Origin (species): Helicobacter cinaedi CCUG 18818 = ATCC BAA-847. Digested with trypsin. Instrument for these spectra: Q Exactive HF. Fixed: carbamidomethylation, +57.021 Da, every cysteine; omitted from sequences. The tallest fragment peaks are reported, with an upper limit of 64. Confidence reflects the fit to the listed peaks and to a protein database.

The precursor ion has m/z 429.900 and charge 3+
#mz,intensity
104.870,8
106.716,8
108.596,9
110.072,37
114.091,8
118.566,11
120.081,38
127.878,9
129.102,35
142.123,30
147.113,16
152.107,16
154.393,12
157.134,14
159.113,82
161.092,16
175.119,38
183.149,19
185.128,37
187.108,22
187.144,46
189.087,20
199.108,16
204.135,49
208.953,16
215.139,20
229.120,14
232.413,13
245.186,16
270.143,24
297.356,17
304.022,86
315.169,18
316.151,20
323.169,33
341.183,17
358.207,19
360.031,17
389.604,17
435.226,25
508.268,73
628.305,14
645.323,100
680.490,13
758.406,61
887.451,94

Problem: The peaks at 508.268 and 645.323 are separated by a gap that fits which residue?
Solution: The interval measures 137.055 and matches histidine (H), residue mass 137.059.

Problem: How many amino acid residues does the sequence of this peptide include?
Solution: 10 residues.

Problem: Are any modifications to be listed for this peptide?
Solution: No, nothing to report.

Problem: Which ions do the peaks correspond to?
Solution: 175.119 y1 +R, 508.268 y3 +WF, 645.323 y4 +H, 323.169 y4^2, 758.406 y5 +I, 887.451 y6 +E, 215.139 b2 +LT, 628.305 y4-NH3, 435.226 y6-H2O^2, 187.144 a2, 159.113 int(SV-CO), 161.092 int(TS-CO), 187.108 int(SV), 189.087 int(TS), 316.151 int(SVE), 110.072 Imm-H, 120.081 Imm-F

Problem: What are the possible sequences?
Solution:
  LTSVEIHWFR [0.99]

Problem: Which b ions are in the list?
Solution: b2.

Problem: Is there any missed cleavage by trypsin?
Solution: No site was missed.

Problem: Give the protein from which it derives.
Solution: Secreted protein (hcp, A0AAI8MNA1), residues 91 to 100.